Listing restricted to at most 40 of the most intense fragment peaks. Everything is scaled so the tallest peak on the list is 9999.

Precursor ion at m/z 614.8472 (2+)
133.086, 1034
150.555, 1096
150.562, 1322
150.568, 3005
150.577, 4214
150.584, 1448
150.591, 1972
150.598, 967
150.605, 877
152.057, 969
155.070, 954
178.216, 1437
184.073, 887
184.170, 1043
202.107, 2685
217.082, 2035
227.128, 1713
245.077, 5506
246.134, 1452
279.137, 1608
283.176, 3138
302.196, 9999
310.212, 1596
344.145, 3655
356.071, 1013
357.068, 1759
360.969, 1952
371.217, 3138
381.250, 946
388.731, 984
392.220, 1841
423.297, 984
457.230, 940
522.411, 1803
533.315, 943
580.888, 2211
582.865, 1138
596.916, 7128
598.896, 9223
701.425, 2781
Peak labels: 245.077 (b(2)), 344.145 (b(3)), 701.425 (y(6)), 217.082 (a(2)), 392.220 (y(3)), 279.137 (y(2)), 457.230 (b(4))
Peptide candidates:
1. DEVLAPVILM(ox)L [0.99]
Modifications: oxidation on M10; Theoretical neutral mass: 1227.6785 Da; Intensity explained: 20%; Bond coverage: 6 of 10; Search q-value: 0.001; From protein: ATP-binding cassette sub-family C member 3 (ABCC3, O15438); Species: Homo sapiens; Measured neutral mass: 1227.680 Da; Order taken from the database: D1-E2, P6-I8, M10-L11

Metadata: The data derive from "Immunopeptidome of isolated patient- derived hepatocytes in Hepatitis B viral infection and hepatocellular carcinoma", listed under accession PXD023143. Source species: Homo sapiens. The sample: extract: HLA-I bound peptides (immunoprecipitation). No protease was used to prepare these peptides. Instrument and fragmentation method: Orbitrap Fusion Lumos, HCD.